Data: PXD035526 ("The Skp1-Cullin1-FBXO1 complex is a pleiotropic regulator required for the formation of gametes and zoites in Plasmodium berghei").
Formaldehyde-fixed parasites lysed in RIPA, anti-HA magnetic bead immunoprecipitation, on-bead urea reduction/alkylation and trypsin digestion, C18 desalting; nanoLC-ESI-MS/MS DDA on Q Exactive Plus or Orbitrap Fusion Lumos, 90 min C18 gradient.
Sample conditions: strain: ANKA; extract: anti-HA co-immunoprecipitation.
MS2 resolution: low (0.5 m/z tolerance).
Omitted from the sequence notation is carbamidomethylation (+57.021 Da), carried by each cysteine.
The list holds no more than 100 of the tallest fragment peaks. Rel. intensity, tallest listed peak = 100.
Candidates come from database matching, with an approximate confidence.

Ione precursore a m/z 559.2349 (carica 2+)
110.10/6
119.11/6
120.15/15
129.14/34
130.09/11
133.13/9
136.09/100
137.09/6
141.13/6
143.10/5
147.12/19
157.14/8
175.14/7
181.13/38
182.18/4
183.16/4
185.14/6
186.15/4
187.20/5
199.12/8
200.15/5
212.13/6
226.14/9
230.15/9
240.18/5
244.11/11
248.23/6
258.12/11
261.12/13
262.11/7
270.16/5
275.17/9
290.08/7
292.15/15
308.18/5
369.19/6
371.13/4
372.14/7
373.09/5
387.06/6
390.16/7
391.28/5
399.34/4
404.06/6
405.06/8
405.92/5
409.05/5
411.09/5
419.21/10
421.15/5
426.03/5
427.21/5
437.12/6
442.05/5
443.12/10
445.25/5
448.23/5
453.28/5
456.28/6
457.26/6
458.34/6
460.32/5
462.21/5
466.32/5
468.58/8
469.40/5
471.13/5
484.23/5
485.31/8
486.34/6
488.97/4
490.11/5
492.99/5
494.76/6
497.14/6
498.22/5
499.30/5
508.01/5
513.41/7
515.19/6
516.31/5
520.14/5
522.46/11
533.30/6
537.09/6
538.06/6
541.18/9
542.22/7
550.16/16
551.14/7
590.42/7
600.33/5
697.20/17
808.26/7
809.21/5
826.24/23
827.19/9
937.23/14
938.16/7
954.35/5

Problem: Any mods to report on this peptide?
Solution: No, none.

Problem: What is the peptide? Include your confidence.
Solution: YQEFCENK
Probability: 99%

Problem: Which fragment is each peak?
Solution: 120.15 Imm-F | 129.14 y(1)-18 | 147.12 y(1) | 244.11 y(2)-17 | 261.12 y(2) | 275.17 b(2)-17 | 292.15 b(2) | 372.14 y(3)-18 | 390.16 y(3) | 404.06 b(3)-17 | 421.15 b(3) | 697.20 y(5) | 808.26 y(6)-18 | 826.24 y(6) | 827.19 y(6)+i | 937.23 y(7)-17 | 938.16 y(7)-17+i

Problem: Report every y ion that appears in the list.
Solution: y1, y2, y3, y5 and y6.

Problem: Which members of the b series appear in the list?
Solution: b2 and b3.

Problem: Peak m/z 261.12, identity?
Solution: Ion y(2) is the peak at m/z 261.12: the last 2 residues (NK), charge 1+.